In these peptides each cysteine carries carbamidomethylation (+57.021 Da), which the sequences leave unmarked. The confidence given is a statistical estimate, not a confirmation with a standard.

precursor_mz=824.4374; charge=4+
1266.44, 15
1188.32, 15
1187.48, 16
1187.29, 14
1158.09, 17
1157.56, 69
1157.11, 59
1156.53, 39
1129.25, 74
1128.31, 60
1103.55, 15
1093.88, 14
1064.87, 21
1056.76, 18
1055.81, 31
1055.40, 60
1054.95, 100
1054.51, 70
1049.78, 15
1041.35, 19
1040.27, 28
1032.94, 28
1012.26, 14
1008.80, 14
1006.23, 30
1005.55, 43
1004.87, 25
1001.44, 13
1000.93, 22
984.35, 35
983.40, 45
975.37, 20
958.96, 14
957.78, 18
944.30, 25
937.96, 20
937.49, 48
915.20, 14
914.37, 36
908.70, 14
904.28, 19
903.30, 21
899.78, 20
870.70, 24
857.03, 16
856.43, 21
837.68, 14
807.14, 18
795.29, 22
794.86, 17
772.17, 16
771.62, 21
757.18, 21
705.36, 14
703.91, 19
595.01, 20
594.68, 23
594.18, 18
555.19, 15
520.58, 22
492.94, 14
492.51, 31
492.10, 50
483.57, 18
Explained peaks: 555.19 (y(4)); 757.18 (y(6) +DS); 983.40 (y(8) +PE); 492.51 (y(8)(2+)); 1187.48 (y(10) +FG); 944.30 (y(16)(2+)); 837.68 (y(22)(3+)); 937.49 (y(25)(3+) +LSV); 856.43 (b(16)(2+)); 1005.55 (b(19)(2+) +PSI); 1054.95 (b(20)(2+) +V); 1128.31 (b(21)(2+) +F); 1157.11 (b(22)(2+) +G); 914.37 (b(26)(3+)); 870.70 (y(15)(2+) or y(23)(3+)); 984.35 (y(8) M+1)
Candidate peptides:
1. AETAILSVKPDAVIFRPSIVFGPEDSFFNK (99%)
Formula: C154H236N36O44; Error: -4.0 ppm; Cleavages seen: 10 of 29; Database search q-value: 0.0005

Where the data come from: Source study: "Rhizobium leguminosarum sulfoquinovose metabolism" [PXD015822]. The biological source of the sample is Rhizobium cf. leguminosarum. Sample conditions: material: whole cell lysate; treatment: sulfoquinovose. Digested with trypsin. The fragmentation method was CID, and the measurements were made on LTQ Orbitrap Elite. Expect fragment mass errors of up to 0.5 m/z.